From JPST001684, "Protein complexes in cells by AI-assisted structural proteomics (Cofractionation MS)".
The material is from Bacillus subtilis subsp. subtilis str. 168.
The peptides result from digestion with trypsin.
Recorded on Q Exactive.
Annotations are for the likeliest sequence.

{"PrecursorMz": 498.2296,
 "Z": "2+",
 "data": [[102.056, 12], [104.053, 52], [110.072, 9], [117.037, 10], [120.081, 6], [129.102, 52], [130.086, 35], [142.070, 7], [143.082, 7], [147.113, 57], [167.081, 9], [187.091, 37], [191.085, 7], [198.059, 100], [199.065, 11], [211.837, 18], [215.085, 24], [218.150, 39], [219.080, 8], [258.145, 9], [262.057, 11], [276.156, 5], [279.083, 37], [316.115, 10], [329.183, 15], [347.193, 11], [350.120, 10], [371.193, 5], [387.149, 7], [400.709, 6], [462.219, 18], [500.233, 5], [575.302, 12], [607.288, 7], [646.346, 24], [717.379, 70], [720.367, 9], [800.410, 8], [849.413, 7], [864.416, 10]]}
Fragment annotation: 147.113 is y1; 218.150 is y2; 347.193 is y3; 462.219 is y4; 575.302 is y5; 646.346 is y6; 717.379 is y7; 864.416 is y8; 279.083 is b2; 350.120 is b3; 129.102 is y1-H2O; 130.086 is y1-NH3; 329.183 is y3-H2O; 800.410 is y8-CH4SO; 215.085 is b2-CH4SO; 143.082 is int AA; 191.085 is int M(+15.99)A-CO; 219.080 is int M(+15.99)A; 316.115 is int DEA; 371.193 is int AAID; 102.056 is immonium E; 104.053 is immonium M
Candidate: MM(+15.99)AAIDEAK
Estimated probability: 0.95
Molecular formula: C40H70N10O15S2; Monoisotopic mass: 994.4464 Da; Precursor mass error: -1.7 ppm; Explained intensity: 66%; Bonds covered: 8 of 8; Protein: Chorismate synthase (aroC, P31104); Taxon: Bacillus subtilis; Observed mass: 994.445 Da